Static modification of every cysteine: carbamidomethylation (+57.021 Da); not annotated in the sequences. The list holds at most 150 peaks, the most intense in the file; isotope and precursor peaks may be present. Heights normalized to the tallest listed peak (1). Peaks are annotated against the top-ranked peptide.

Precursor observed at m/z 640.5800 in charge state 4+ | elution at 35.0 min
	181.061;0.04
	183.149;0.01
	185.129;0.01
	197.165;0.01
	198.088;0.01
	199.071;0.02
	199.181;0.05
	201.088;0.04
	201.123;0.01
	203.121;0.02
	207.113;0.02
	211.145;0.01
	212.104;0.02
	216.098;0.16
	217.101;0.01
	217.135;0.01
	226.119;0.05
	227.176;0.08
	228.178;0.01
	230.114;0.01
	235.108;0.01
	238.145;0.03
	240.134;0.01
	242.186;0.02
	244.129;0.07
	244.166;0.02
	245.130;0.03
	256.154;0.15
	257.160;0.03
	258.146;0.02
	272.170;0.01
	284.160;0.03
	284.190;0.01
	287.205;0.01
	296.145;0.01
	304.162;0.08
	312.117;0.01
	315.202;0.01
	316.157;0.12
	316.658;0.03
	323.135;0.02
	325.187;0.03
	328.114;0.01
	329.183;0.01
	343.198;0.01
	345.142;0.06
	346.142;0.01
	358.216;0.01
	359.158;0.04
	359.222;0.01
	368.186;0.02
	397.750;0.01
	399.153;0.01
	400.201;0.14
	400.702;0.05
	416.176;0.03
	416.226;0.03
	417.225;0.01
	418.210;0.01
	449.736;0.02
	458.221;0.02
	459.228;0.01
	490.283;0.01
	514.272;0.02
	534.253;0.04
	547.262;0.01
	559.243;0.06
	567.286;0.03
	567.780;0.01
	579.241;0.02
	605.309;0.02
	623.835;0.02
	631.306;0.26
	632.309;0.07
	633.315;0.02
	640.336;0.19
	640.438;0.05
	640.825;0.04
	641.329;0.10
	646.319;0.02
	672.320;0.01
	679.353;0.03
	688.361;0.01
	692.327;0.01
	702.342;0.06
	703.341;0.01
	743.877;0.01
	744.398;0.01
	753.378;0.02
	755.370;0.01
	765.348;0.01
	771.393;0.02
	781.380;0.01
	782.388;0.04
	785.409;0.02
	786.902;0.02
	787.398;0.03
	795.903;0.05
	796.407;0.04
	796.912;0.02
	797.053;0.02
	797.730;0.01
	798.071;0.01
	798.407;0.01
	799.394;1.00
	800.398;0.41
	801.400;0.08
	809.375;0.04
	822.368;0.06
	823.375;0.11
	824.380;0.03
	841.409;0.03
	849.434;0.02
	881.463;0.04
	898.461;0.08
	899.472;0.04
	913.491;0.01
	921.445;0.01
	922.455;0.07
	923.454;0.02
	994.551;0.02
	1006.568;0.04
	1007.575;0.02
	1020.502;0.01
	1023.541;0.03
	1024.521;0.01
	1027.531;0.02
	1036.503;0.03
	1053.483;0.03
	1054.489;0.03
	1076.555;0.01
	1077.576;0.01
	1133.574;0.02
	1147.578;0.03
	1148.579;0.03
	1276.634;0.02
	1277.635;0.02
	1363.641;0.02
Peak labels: 304.162: y2 +ER; 534.253: y4 +TE; 631.306: y5 +P; 316.157: y5 2+; 702.342: y6 +A; 799.394: y7 +P; 400.201: y7 2+; 898.461: y8 +V; 449.736: y8 2+; 849.434: y15 2+; 258.146: b3 +GLS; 416.176: y3-NH3; 781.380: y7-H2O; 240.134: b3-H2O; 198.088: int. SQ-H2O; 201.088: int. EA; 201.123: int. LS; 207.113: int. AY-CO; 216.098: int. SQ; 235.108: int. AY; 242.186: int. LK; 244.129: int. DK; 329.183: int. LSQ; 343.198: int. DKV; 345.142: int. SQE; 359.158: int. DDK; 458.221: int. LSQE; 217.101: int. SQ 13C; 316.658: y5 2+ 13C; 346.142: int. SQE 13C; 400.702: y7 2+ 13C; 459.228: int. LSQE 13C; 632.309: y5 13C; 633.315: y5 13C2; 703.341: y6 13C; 800.398: y7 13C; 801.400: y7 13C2; 899.472: y8 13C
Possible sequences:
1) GLSQEAYLKAEIDDKVPAPTEER: probable
Mods: none
Mass error: +1.7 ppm
Explained intensity: 53%
Cleavages seen: 8 of 22
Protein: Lipoprotein (MXAN_4966, Q1D2K1)
Measured neutral mass: 2558.291 Da
Residues whose order the peaks leave open: G1-S3, Q4-L8, K9-K15, T20-E21, E22-R23

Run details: Species of origin: Myxococcus xanthus DK 1622. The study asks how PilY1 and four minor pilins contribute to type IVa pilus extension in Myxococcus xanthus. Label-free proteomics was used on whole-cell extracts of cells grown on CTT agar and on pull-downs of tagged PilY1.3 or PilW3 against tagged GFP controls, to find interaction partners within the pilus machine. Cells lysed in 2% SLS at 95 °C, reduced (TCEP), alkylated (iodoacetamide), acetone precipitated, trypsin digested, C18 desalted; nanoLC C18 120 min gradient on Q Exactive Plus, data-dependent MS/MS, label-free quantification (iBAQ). Sample details: strain: DK1622 derivative. Protease used: trypsin.